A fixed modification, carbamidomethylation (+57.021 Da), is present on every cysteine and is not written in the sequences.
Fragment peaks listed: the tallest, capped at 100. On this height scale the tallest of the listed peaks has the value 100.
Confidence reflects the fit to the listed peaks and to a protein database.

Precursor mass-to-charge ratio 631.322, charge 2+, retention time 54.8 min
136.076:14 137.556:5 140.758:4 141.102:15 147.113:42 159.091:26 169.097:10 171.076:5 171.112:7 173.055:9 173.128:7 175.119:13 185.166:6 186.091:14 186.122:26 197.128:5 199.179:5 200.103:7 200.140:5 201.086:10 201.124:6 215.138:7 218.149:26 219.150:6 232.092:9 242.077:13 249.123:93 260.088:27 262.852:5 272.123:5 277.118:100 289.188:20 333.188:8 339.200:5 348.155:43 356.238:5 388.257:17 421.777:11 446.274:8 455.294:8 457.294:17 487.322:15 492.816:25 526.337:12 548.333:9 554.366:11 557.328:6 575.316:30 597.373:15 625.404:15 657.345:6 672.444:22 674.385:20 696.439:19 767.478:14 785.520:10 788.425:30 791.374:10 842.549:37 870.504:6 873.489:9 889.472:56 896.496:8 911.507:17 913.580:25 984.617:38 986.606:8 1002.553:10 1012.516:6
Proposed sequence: DGSLTNVELASR - 99%
Elemental formula: C51H88N16O21
Source protein: Transcriptional regulator, AsnC family (Rmet_4559, Q1LEK5)
Neutral mass: 1260.629 Da
Stretches of unproven order: D1-G2, A10-S11
Interpreted peaks:
- 175.119: y1
- 333.188: y3
- 446.274: y4
- 575.316: y5
- 674.385: y6
- 788.425: y7
- 889.472: y8
- 1002.553: y9
- 173.055: b2
- 260.088: b3
- 242.077: b3-H2O
- 232.092: a3

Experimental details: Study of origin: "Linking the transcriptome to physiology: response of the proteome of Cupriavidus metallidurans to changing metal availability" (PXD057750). Origin (species): Cupriavidus metallidurans CH34. Recorded for this sample: medium: Tris-buffered mineral salt medium with sodium gluconate. Digestion of the proteins employed trypsin. Instrument used: Orbitrap Exploris 480. Fragmentation used: HCD.